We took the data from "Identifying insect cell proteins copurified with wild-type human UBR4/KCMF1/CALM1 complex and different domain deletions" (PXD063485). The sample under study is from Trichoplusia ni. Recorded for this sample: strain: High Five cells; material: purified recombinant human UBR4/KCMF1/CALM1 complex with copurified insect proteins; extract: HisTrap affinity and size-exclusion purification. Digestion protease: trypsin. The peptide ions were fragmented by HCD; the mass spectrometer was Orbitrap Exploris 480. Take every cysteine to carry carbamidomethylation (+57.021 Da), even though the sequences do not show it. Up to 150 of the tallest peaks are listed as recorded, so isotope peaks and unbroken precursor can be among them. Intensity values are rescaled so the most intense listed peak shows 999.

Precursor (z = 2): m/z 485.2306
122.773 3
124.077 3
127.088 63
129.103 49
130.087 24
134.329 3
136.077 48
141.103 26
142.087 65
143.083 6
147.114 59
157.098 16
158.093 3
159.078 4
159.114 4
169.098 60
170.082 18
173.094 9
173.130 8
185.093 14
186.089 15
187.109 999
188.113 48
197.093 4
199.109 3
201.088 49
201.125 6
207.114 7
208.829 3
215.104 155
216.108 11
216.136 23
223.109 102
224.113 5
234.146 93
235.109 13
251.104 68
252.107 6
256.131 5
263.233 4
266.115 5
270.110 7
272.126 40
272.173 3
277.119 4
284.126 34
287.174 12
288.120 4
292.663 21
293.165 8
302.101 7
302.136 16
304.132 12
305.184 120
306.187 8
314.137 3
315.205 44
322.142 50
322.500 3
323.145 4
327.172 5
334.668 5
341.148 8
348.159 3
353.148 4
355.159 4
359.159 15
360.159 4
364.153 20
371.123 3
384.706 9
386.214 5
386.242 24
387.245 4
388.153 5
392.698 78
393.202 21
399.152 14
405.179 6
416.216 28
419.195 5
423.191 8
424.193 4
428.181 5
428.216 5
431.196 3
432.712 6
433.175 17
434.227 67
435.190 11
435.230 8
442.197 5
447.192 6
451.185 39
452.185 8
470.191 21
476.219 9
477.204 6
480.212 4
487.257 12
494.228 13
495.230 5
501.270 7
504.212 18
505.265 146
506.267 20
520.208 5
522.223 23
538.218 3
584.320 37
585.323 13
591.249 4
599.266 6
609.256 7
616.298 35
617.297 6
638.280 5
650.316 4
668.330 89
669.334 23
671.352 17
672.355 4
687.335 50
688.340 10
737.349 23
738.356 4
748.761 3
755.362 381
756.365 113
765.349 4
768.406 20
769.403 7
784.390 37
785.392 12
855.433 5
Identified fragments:
147.114  y1
234.146  y2
305.184  y3
434.227  y4
505.265  y5
668.330  y6
334.668  y6^2
755.362  y7
215.104  b2
302.136  b3
129.103  y1-18
130.087  y1-17
216.136  y2-18
287.174  y3-18
416.216  y4-18
487.257  y5-18
650.316  y6-18
737.349  y7-18
197.093  b2-18
284.126  b3-18
447.192  b4-18
187.109  a2
159.078  internal AS
173.094  internal AE-28
201.088  internal AE
207.114  internal YA-28
223.109  internal SY-28
235.109  internal YA
251.104  internal SY
270.110  internal EAS-18
272.126  internal AEA
288.120  internal EAS
304.132  internal SYA-18
322.142  internal SYA
359.159  internal AEAS
364.153  internal YAE
435.190  internal YAEA
451.185  internal SYAE
136.077  imm(Y)
188.113  a2+i
216.108  b2+i
224.113  internal SY-28+i
252.107  internal SY+i
306.187  y3+i
323.145  internal SYA+i
360.159  internal AEAS+i
435.230  y4+i
452.185  internal SYAE+i
506.267  y5+i
669.334  y6+i
738.356  y7-18+i
756.365  y7+i
ID: DVSYAEASK
Confidence: 99%
Modified residues: none
Chemical formula: C41H64N10O17
Precursor mass error: +1.6 ppm
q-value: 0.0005
Neutral mass: 968.447 Da
Stretches of unproven order: D1-V2